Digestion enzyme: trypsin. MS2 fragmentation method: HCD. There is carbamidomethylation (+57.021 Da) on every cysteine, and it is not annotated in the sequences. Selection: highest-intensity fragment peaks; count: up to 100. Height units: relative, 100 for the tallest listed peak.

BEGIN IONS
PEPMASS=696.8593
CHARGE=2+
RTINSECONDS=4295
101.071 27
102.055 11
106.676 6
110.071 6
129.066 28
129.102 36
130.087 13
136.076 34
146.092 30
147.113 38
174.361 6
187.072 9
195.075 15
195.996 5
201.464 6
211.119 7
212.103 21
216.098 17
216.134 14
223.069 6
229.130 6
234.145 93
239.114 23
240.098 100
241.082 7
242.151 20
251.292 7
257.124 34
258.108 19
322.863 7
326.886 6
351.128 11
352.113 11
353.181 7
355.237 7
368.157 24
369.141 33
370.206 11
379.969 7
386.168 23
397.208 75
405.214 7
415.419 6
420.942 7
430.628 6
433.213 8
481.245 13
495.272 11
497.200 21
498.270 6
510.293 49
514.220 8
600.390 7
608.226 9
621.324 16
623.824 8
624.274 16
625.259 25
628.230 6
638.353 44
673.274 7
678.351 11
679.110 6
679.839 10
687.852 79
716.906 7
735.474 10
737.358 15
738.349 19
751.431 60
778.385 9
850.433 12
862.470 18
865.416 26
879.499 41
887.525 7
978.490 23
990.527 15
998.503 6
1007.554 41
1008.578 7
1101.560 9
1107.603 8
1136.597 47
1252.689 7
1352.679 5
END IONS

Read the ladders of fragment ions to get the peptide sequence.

The precursor m/z of 696.8593 at charge 2+ translates to a neutral mass of 1391.704 Da.

From the C-terminus, the y series, with water plus one proton (19.018) as its origin:
y1 147.113: +128.095 = K
y2 234.145: +87.032 = S
y3 397.208: +163.063 = Y
y4 510.293: +113.085 = L/I
y5 638.353: +128.060 = Q
y6 751.431: +113.078 = L/I
y7 879.499: +128.068 = Q
y8 1007.554: +128.055 = Q
y9 1136.597: +129.043 = E
Remaining mass between the last y ion and MH+: 256.11 = maybe Q + Q

b ladder from the N-terminus, baseline proton = 1.007:
b2 257.124: +256.117 = maybe Q + Q
b3 386.168: +129.044 = E

Putting the steps together: {256.117}EQQLQLYSK. This is not a full sequence. Leu and Ile weigh the same, so both are written L.

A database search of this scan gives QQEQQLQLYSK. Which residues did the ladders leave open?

256.117 = QQ (calculated 256.117)
Total: 1391.704 Da calculated, 1391.704 Da from the precursor.

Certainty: confident
Peaks accounted for: y1 at 147.113 | y2 at 234.145 | y3 at 397.208 | y4 at 510.293 | y5 at 638.353 | y6 at 751.431 | y7 at 879.499 | y8 at 1007.554 | y9 at 1136.597 | b2 at 257.124 | b3 at 386.168 | y1-H2O at 129.102 | y1-NH3 at 130.087 | y2-H2O at 216.134 | y5-NH3 at 621.324 | y7-NH3 at 862.470 | y8-NH3 at 990.527 | y8-H2O^2+ at 495.272 | y10-H2O^2+ at 623.824 | b2-H2O at 239.114 | b2-NH3 at 240.098 | b3-H2O at 368.157 | b3-NH3 at 369.141 | b4-NH3 at 497.200 | b5-H2O at 624.274 | b5-NH3 at 625.259 | b6-H2O at 737.358 | b6-NH3 at 738.349 | b7-H2O at 865.416 | a1 at 101.071 | a2 at 229.130 | parent-H2O^2+ at 687.852 | int(QL) at 242.151 | int(QE) at 258.108 | int(LQL) at 355.237 | int(QQL) at 370.206 | int(QLY) at 405.214 | int(QQLQ) at 498.270 | immonium E at 102.055 | immonium Y at 136.076